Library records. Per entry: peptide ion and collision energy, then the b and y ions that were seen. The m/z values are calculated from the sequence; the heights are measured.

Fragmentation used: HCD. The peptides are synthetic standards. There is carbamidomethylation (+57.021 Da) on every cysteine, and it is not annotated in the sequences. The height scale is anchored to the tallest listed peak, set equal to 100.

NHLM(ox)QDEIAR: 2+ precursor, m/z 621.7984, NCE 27
<peaks>
175.1190 <9> <y1>
246.1561 <6> <y2>
252.1091 <100> <b2>
359.2401 <7> <y3>
365.1932 <38> <b3>
366.1878 <3> <y6++>
488.2827 <19> <y4>
496.2475 <3> <y8++>
512.2286 <8> <b4>
564.7770 <53> <y9++>
603.3097 <9> <y5>
640.2872 <3> <b5>
731.3682 <18> <y6>
755.3141 <9> <b6>
878.4036 <47> <y7>
884.3567 <5> <b7>
991.4877 <66> <y8>
997.4407 <4> <b8>
1068.4779 <5> <b9>
</peaks>

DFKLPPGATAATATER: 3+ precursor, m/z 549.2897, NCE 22
<peaks>
263.1026 <4> <b2>
289.1506 <3> <y5++>
304.1616 <2> <y2>
324.6692 <3> <y6++>
360.1878 <3> <y7++>
391.1976 <3> <b3>
405.2092 <21> <y3>
410.7116 <17> <y8++>
413.7265 <20> <b8++>
464.2504 <44> <b9++>
476.2463 <43> <y4>
499.7689 <21> <b10++>
504.2816 <20> <b4>
535.2875 <30> <b11++>
571.7936 <11> <y12++>
577.2940 <100> <y5>
585.8113 <13> <b12++>
601.3344 <9> <b5>
648.3311 <99> <y6>
692.3832 <11> <y14++>
719.3682 <36> <y7>
755.4086 <14> <b7>
820.4159 <15> <y8>
826.4457 <41> <b8>
927.4935 <16> <b9>
998.5306 <11> <b10>
</peaks>

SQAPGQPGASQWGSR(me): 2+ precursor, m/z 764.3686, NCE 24
<peaks>
216.0979 <9> <b2>
287.1350 <11> <b3>
333.1881 <2> <y3>
441.2092 <1> <b5>
480.2383 <1> <y9++>
519.2674 <1> <y4>
544.2676 <1> <y10++>
569.2678 <21> <b6>
621.3047 <100> <y12++>
647.3260 <1> <y5>
656.8233 <40> <y13++>
734.3580 <4> <y6>
794.3792 <1> <b9>
805.3951 <1> <y7>
862.4166 <2> <y8>
959.4694 <58> <y9>
1087.5280 <2> <y10>
1144.5494 <2> <y11>
1241.6022 <19> <y12>
1312.6393 <3> <y13>
</peaks>

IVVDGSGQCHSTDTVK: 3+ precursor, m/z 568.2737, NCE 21
<peaks>
213.1598 <23> <b2>
312.2282 <2> <b3>
566.7562 <1> <y10++>
610.2722 <1> <y11++>
638.7830 <8> <y12++>
696.2964 <20> <y13++>
745.8306 <100> <y14++>
795.3649 <8> <y15++>
</peaks>

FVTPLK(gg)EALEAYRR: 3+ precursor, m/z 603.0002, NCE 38
<peaks>
175.1190 <35> <y1>
247.1441 <32> <b2>
348.1918 <5> <b3>
504.2671 <10> <y8++>
565.3205 <5> <y4>
625.3360 <25> <y9++>
681.8781 <29> <y10++>
730.4044 <100> <y11++>
780.9283 <65> <y12++>
807.4471 <4> <y6>
830.4625 <11> <y13++>
878.4843 <7> <y7>
1007.5269 <6> <y8>
</peaks>

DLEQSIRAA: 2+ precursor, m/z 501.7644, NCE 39
<peaks>
161.0921 <7> <y2>
229.1183 <52> <b2>
317.1932 <47> <y3>
358.1609 <8> <b3>
430.2773 <29> <y4>
517.3093 <100> <y5>
645.3679 <83> <y6>
774.4105 <71> <y7>
842.4366 <1> <b7>
</peaks>

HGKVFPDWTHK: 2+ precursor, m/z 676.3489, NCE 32
<peaks>
147.1128 <18> <y1>
195.0876 <100> <b2>
284.1717 <58> <y2>
323.1826 <33> <b3>
385.2194 <21> <y3>
392.1928 <2> <y6++>
422.2510 <24> <b4>
484.2429 <4> <b8++>
534.7667 <3> <b9++>
569.3195 <35> <b5>
571.2987 <38> <y4>
579.3087 <6> <y9++>
603.2961 <19> <b10++>
607.8195 <11> <y10++>
686.3256 <5> <y5>
781.3992 <19> <b7>
783.3784 <58> <y6>
930.4468 <45> <y7>
967.4785 <7> <b8>
1029.5153 <34> <y8>
1068.5261 <21> <b9>
1157.6102 <21> <y9>
1205.5851 <7> <b10>
1214.6317 <22> <y10>
</peaks>

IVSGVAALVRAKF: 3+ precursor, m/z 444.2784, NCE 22
<peaks>
213.1598 <20> <b2>
438.2767 <11> <y8++>
487.8109 <2> <y9++>
516.3217 <5> <y10++>
521.3195 <1> <y4>
559.8376 <100> <y11++>
609.3719 <14> <y12++>
620.3879 <3> <y5>
733.4719 <2> <y6>
804.5090 <3> <y7>
875.5461 <3> <y8>
</peaks>

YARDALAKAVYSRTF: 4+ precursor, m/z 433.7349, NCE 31
<peaks>
166.0863 <7> <y1>
235.1077 <7> <b2>
253.6215 <9> <b4++>
267.1339 <7> <y2>
337.1689 <9> <y5++>
423.2350 <18> <y3>
445.2481 <7> <b8++>
480.7667 <22> <b9++>
486.2691 <16> <y8++>
499.9439 <9> <y13+++>
506.2358 <18> <b4>
510.2671 <96> <y4>
521.7877 <18> <y9++>
523.6230 <62> <y14+++>
530.3009 <16> <b10++>
577.2729 <29> <b5>
673.3304 <100> <y5>
690.3569 <9> <b6>
733.3992 <4> <b13++>
761.3940 <20> <b7>
772.3988 <44> <y6>
843.4359 <58> <y7>
889.4890 <7> <b8>
971.5309 <7> <y8>
</peaks>

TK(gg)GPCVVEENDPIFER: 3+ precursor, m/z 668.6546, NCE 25
<peaks>
175.1190 <7> <y1>
304.1616 <10> <y2>
329.6525 <9> <b5++>
331.1870 <29> <y5++>
344.1928 <12> <b2>
379.1867 <21> <b6++>
401.2143 <3> <b3>
428.7209 <12> <b7++>
451.2299 <26> <y3>
493.2422 <12> <b8++>
557.7635 <5> <b9++>
564.3140 <8> <y4>
574.7646 <4> <y9++>
624.2988 <4> <y10++>
658.2977 <30> <b5>
661.3668 <100> <y5>
672.2985 <11> <b11++>
757.3661 <86> <b6>
776.3937 <27> <y6>
830.8854 <4> <y14++>
856.4346 <42> <b7>
890.4366 <37> <y7>
985.4771 <17> <b8>
1019.4792 <35> <y8>
1114.5198 <7> <b9>
1148.5219 <44> <y9>
1247.5902 <10> <y10>
1343.5896 <7> <b11>
</peaks>

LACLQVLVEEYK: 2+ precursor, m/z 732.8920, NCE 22
<peaks>
147.1128 <10> <y1>
185.1284 <18> <b2>
310.1761 <22> <y2>
345.1591 <54> <b3>
439.2187 <15> <y3>
458.2432 <19> <b4>
568.2613 <38> <y4>
586.3018 <23> <b5>
640.8314 <100> <y10++>
667.3297 <29> <y5>
676.3500 <18> <y11++>
685.3702 <26> <b6>
780.4138 <53> <y6>
798.4542 <15> <b7>
879.4822 <44> <y7>
897.5226 <18> <b8>
1007.5408 <63> <y8>
1026.5652 <8> <b9>
1120.6249 <40> <y9>
1155.6078 <9> <b10>
1280.6555 <27> <y10>
1318.6711 <3> <b11>
</peaks>

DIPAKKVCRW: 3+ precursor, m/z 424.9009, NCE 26
<peaks>
205.0972 <9> <y1>
229.1183 <3> <b2>
438.7473 <9> <y6++>
474.2658 <11> <y7++>
521.2289 <3> <y3>
522.7922 <100> <y8++>
620.2973 <6> <y4>
748.3923 <8> <y5>
876.4872 <2> <y6>
947.5244 <1> <y7>
</peaks>